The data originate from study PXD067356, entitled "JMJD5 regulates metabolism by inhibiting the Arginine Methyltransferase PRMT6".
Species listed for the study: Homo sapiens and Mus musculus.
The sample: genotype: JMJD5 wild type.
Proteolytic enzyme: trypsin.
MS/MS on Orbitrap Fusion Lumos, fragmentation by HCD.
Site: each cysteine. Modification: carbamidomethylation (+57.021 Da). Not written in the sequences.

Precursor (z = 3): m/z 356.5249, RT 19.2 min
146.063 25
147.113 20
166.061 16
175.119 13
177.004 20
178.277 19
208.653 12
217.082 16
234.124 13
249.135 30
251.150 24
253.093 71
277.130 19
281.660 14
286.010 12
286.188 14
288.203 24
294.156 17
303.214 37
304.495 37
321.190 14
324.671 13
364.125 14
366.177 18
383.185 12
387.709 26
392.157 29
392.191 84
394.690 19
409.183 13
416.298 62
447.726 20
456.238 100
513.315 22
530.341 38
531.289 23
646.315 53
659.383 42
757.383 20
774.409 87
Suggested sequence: [Carbamyl]-IHDENLRK
Certainty: moderate, 80%
Also possible: none
Precursor neutral mass: 1066.553 Da
Peak annotations:
147.113 y1
208.653 y3++
253.093 int. HD
286.188 y2-NH3
294.156 b2
303.214 y2
304.495 y7+++
321.190 y5-H2O++
387.709 y6++
409.183 b3
416.298 y3
447.726 y7-NH3++
456.238 y7++
513.315 y4-NH3
530.341 y4
659.383 y5
757.383 y6-NH3
774.409 y6